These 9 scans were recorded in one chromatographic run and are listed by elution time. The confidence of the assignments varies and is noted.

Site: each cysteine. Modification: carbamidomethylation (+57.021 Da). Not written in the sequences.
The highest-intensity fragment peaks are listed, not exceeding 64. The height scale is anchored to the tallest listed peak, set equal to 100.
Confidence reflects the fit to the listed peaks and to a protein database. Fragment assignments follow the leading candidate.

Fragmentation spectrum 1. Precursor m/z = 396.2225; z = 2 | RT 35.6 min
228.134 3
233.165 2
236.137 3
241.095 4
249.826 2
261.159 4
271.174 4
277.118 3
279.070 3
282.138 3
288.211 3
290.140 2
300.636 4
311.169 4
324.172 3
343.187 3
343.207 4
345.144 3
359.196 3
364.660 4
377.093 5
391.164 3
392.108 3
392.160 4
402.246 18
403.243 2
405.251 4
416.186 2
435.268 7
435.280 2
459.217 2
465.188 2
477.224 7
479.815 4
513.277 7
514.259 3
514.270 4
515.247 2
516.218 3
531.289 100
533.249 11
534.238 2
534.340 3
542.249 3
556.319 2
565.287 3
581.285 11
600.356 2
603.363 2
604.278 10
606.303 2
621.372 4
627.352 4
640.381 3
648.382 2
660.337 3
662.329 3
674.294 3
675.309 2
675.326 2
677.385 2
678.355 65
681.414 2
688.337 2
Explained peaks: nothing assigned
Ranked matches: unknown
Measured neutral mass: 790.430 Da

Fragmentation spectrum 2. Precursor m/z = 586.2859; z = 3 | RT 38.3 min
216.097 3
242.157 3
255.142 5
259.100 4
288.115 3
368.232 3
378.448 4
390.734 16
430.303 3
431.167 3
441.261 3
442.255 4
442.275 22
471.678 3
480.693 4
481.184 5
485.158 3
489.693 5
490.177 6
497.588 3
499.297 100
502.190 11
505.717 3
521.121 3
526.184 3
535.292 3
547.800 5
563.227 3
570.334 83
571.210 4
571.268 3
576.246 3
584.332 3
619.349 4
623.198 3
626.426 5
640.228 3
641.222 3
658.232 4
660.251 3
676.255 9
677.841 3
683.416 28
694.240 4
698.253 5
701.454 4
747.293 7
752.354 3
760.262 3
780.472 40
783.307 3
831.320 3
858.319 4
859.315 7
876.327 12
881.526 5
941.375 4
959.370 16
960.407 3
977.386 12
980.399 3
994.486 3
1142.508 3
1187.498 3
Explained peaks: 216.097 int(SQ); 255.142 y2-NH3; 259.100 b4; 368.232 y3-NH3; 390.734 y8++; 441.261 y9++; 442.275 y4; 485.158 b6-NH3; 499.297 y5; 502.190 b6; 570.334 y6; 571.210 b7-H2O; 658.232 b8-H2O; 676.255 b8; 683.416 y7; 747.293 b9; 780.472 y8; 858.319 b10-H2O; 859.315 b10-NH3; 876.327 b10; 881.526 y9; 959.370 b11-H2O; 977.386 b11; 1187.498 b13
Ranked matches: {"GGGSQDSSAETPLAGGLPR": "99%"}
Mods: none | Monoisotopic mass: 1755.8388 Da | Intensity explained: 74% | Measured neutral mass: 1755.836 Da

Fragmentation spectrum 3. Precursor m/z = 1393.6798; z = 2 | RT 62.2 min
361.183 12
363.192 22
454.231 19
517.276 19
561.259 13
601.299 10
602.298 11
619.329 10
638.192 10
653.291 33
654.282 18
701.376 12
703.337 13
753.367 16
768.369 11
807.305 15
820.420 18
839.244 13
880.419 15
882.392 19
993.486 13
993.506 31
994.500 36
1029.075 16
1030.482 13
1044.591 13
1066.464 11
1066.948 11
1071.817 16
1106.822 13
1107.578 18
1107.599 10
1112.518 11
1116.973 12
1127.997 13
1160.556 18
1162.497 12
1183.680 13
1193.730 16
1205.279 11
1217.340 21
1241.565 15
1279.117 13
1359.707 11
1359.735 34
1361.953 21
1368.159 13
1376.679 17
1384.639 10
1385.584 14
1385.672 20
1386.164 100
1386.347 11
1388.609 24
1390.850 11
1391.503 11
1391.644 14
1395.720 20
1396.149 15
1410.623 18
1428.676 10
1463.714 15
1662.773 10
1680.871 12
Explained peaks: nothing assigned
Ranked matches: no reliable match
Measured neutral mass: 2785.345 Da

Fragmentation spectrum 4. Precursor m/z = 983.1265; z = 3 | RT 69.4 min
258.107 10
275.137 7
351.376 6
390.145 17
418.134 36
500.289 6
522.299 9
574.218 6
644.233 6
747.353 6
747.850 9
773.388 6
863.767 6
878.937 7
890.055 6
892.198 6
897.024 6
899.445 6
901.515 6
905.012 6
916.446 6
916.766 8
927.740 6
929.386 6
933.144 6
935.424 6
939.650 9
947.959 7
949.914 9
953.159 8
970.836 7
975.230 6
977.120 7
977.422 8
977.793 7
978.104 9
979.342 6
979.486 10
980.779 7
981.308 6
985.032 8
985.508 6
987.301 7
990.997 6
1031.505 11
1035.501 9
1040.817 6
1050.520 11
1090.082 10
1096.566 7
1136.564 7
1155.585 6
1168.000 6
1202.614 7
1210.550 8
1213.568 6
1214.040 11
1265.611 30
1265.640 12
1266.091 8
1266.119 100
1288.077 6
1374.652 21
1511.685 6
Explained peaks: 258.107 b3; 390.145 a4; 418.134 b4; 522.299 y4; 644.233 b6; 977.120 precursor-H2O+++; 979.486 y8; 1031.505 y18++; 1050.520 y9; 1210.550 y10; 1265.611 y22++
Ranked matches: {"AEGCPEELAVHLGFNLCAEEQAFLSR": "90%"}
Mods: only the fixed ones | Monoisotopic mass: 2946.3640 Da | Intensity explained: 25% | Measured neutral mass: 2946.358 Da

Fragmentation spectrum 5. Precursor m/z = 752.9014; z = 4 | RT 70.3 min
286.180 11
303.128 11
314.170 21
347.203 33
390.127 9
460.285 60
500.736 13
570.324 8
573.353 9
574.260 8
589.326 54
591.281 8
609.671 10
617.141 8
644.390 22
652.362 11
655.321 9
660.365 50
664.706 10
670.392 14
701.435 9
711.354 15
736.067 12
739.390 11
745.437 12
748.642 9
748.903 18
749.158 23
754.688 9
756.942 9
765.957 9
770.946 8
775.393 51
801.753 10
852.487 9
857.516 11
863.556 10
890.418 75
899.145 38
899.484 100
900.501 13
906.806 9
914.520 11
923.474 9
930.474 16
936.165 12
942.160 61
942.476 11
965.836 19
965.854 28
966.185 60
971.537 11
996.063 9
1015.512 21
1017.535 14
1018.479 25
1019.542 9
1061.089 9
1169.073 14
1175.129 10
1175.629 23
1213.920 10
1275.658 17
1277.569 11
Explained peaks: 286.180 a3; 314.170 b3; 347.203 y3; 460.285 y4; 500.736 y9-H2O++; 589.326 y5; 591.281 y10++; 660.365 y6; 739.390 b7; 748.642 precursor-NH3++++; 775.393 y7; 852.487 b8; 857.516 b16++; 890.418 y8; 899.145 y24+++; 899.484 y24+++ isotope; 942.160 y25+++; 965.854 y26+++; 966.185 y26+++ isotope; 996.063 b18++; 1018.479 y9; 1175.129 b21++; 1175.629 b21++ isotope; 1277.569 y11-H2O
Ranked matches: {"LAEPSQLLKSAIVHLINYQDDAELATR": "99%"}
Mods: none | Monoisotopic mass: 3007.5978 Da | Intensity explained: 62% | Measured neutral mass: 3007.576 Da

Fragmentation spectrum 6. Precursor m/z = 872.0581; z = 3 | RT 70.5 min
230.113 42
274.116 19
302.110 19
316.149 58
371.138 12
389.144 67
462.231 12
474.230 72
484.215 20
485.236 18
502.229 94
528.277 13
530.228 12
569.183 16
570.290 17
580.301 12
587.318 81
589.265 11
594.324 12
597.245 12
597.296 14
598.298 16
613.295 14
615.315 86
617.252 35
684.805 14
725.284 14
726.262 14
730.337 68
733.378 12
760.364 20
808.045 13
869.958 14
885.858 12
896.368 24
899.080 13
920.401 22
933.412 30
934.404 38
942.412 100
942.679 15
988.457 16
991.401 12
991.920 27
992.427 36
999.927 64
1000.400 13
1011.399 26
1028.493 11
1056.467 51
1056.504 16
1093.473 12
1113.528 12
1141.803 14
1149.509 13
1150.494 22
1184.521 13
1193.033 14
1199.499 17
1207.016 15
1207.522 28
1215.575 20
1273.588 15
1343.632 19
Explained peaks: nothing assigned
Ranked matches: none found
Measured neutral mass: 2613.152 Da

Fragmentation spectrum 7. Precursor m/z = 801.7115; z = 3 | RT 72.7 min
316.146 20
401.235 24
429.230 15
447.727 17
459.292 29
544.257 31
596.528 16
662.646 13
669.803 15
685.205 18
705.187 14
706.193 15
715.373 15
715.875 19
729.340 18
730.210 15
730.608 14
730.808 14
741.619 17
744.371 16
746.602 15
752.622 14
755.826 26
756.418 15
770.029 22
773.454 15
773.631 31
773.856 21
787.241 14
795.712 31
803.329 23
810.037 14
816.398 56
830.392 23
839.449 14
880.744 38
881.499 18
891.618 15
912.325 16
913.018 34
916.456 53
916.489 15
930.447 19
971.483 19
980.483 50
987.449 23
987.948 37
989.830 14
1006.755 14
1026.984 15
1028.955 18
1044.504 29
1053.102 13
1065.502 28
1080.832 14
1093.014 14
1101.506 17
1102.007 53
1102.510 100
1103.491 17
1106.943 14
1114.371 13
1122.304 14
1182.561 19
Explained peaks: nothing assigned
Ranked matches: unassigned
Measured neutral mass: 2402.113 Da

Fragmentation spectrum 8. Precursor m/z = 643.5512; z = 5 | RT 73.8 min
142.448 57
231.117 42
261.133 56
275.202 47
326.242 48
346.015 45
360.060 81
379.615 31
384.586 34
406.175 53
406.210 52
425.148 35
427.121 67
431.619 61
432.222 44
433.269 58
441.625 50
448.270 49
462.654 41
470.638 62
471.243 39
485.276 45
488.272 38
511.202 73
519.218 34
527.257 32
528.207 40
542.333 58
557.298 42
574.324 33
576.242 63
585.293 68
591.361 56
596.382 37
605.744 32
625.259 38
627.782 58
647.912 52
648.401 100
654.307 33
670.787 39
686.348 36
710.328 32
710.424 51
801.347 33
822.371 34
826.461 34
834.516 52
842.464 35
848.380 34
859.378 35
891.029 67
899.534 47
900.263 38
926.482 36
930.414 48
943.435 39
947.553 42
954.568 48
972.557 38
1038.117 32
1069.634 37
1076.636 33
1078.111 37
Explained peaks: 471.243 b4; 585.293 b5; 591.361 y11++; 647.912 y12++; 686.348 b6; 710.424 y7; 801.347 b7; 834.516 y15++; 954.568 y17-NH3++
Ranked matches: {"ELDINTDGAVNFQEFLILVIKMGVAAHKK": "90%"}
Mods: none | Monoisotopic mass: 3212.7268 Da | Intensity explained: 15% | Measured neutral mass: 3212.720 Da

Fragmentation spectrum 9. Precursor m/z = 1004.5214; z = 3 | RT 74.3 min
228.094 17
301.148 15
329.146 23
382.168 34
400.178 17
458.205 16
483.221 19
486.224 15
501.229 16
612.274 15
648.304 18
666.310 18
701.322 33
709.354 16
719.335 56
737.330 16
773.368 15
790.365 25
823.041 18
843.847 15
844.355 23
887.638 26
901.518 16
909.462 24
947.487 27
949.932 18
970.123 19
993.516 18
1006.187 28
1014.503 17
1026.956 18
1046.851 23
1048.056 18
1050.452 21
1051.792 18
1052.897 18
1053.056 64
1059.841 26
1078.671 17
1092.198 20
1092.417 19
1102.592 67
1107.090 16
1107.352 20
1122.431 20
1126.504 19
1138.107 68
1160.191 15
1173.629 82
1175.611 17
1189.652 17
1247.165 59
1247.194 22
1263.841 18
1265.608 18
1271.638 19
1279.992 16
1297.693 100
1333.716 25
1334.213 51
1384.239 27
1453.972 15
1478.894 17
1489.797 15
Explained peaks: 228.094 b3-H2O; 329.146 b4-H2O; 400.178 b5-H2O; 458.205 int(WDGV); 501.229 b6-H2O; 648.304 b7-H2O; 666.310 b7; 719.335 b8-H2O; 790.365 b9-H2O; 1053.056 y17++; 1102.592 y9; 1138.107 y19++; 1173.629 y20++; 1247.165 y21++; 1297.693 y22++
Ranked matches: {"GSTTATFAAVVLYVENERWDGVPFILR": "60%"}
Measured neutral mass: 3010.542 Da

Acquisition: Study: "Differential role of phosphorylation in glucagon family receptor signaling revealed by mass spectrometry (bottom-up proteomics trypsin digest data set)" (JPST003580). Taxon: Homo sapiens. Conditions of this sample: strain: FreeStyle 293-F; material: cells; treatment: vehicle (DMSO); time: 10 min. Digestion of the proteins employed trypsin.